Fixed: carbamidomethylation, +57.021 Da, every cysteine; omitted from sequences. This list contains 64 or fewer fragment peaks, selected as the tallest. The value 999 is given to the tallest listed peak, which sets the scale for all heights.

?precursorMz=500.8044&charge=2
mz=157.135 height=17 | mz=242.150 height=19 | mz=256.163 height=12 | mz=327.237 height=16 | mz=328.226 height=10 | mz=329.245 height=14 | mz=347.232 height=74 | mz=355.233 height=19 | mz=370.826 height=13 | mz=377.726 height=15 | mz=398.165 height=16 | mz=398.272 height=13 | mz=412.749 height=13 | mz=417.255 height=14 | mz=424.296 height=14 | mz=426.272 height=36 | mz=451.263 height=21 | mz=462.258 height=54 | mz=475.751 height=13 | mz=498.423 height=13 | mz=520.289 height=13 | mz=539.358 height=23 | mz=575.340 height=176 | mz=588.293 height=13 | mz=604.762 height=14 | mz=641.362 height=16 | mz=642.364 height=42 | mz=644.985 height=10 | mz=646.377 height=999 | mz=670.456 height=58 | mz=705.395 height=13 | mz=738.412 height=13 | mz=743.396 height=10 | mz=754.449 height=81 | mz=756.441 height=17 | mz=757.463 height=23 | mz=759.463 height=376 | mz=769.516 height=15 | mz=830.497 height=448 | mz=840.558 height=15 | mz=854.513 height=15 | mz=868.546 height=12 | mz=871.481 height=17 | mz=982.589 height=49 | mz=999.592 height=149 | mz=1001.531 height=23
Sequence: GLAIALDK[Lactyl]K (uncertain, 60%) / GLAIALDKK[Lactyl] (outside chance, 10%)
The doubt is over which residue is modified.
Marked peaks (best match):
347.232  y(2) +K[Lactyl]K
462.258  y(3) +D
575.340  y(4) +L
646.377  y(5) +A
759.463  y(6) +I
830.497  y(7) +A
242.150  b(3) +GLA
355.233  b(4) +I
426.272  b(5) +A
539.358  b(6) +L
854.513  b(8) +DK[Lactyl]
327.237  a(4)

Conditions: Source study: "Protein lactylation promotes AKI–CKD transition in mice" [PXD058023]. Sample: Mus musculus. Proteins were subjected to digestion with trypsin. Which instrument? timsTOF Pro. The peak lists were processed by MaxQuant, which moves fragments of known charge to their 1+ m/z.